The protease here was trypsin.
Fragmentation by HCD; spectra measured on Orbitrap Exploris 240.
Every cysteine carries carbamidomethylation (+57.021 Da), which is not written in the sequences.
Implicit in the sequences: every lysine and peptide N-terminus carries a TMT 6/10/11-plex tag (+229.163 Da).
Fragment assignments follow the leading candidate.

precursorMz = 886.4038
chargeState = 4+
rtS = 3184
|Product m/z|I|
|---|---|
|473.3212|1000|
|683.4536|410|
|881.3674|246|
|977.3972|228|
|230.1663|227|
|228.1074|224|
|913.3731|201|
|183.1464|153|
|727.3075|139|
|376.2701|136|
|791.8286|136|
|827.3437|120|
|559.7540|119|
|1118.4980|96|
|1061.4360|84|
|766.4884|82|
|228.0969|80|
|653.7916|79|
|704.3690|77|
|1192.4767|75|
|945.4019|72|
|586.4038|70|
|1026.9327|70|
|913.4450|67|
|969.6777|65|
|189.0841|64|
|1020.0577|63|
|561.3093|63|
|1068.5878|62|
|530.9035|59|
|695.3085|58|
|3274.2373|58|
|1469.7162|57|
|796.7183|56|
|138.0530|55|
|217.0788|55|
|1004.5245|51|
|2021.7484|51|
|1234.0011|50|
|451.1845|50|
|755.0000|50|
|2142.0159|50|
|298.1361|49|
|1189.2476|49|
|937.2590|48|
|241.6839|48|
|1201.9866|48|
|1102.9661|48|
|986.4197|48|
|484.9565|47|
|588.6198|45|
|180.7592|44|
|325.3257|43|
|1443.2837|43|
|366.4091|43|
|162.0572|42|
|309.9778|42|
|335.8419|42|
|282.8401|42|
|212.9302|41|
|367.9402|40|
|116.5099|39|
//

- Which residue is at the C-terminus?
  That is lysine (K).

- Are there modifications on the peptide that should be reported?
  Yes, it carries oxidation on M10 and oxidation on M23.

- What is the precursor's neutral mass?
  The value is 3541.586 Da, the product of (m/z − 1.00728) and 4.

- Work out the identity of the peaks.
  - int(ST), 189.08
- int(SE), 217.08
- whole tag, 230.17
- y1, 376.27
- y2, 473.32
- b7 2+, 559.75
- y3, 586.40
- b9 2+, 653.79
- y4, 683.45
- b10 2+, 727.31
- y5-CH4SO, 766.49
- b11 2+, 791.83
- b12 2+, 827.34
- b14 2+, 913.37
- b15 2+, 977.40
- b16 2+, 1026.93
- b17-H2O 2+, 1061.44
- b7, 1118.50
- b19 2+, 1192.48
- b20-H2O 2+, 1234.00

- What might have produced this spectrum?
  {"TREEEEDSTM(ox)EAGDQVSEDTVEM(ox)PLPK": "99%"}

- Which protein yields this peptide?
  Nucleoprotein TPR (Tpr, F6ZDS4), residues 1901 to 1927.

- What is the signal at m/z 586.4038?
  Peak at m/z 586.4038, assigned y3: the last 3 residues (LPK), charge 1+.

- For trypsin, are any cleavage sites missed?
  1, C-terminal to R2.